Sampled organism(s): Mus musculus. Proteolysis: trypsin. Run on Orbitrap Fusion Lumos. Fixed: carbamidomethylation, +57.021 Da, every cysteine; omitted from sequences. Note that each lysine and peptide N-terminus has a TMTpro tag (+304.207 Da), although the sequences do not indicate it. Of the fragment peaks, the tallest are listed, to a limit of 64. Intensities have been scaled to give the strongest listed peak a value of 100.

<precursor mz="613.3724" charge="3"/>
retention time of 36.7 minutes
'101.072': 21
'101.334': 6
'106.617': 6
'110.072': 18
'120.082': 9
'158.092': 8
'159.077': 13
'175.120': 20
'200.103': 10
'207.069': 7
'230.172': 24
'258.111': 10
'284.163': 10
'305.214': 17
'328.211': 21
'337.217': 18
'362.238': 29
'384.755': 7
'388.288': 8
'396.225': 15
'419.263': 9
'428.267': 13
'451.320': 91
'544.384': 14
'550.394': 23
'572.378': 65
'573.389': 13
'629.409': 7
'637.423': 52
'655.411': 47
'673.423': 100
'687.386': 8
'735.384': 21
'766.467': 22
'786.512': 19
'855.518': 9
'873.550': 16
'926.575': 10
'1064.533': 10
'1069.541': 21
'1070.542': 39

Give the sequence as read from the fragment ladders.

The neutral mass calculated from the precursor m/z 613.3724 and charge 3+ is 1837.095 Da.

From a start of water plus a proton (19.018), the y ions read from the C-terminal end:
y1 451.320: +432.302 = K(+304.21)
y2 550.394: +99.074 = V
y3 637.423: +87.029 = S
y4 766.467: +129.044 = E
Last y ion to MH+: 1071.64 = unidentified residues

b series | from N-terminus | start H+ (1.007):
b1 362.238: +361.231 = G with the terminal +304.21
b3 572.378: +210.140 = a gap consistent with L/I + P
b4 673.423: +101.045 = T
b5 786.512: +113.089 = L/I
b6 873.550: +87.038 = S

Joining the ladders at b 873.550 and y 766.467: 199.09 = a gap consistent with A + Q

Sequence with mass gaps: G[gap 210.140]TLS[gap 199.09]ESVK. Leu and Ile weigh the same, so both are written L.

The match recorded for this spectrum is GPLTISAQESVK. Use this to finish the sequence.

210.140 Da is PL, whose residues add up to 210.137.
199.09 Da is AQ, whose residues add up to 199.096.
Peptide mass: 1837.081 Da (calculated).

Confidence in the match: 0.99
Matched peaks: 673.423 -> b4, 451.320 -> y1, 572.378 -> b3, 637.423 -> y3, 655.411 -> b4-H2O, 362.238 -> b1, 550.394 -> y2, 766.467 -> y4, 101.072 -> immonium Q, 786.512 -> b5, 305.214 -> whole tag, 873.550 -> b6, 544.384 -> a3, 159.077 -> int(SA), 200.103 -> int(AQ), 258.111 -> int(QE), 926.575 -> b7-H2O, 855.518 -> b6-H2O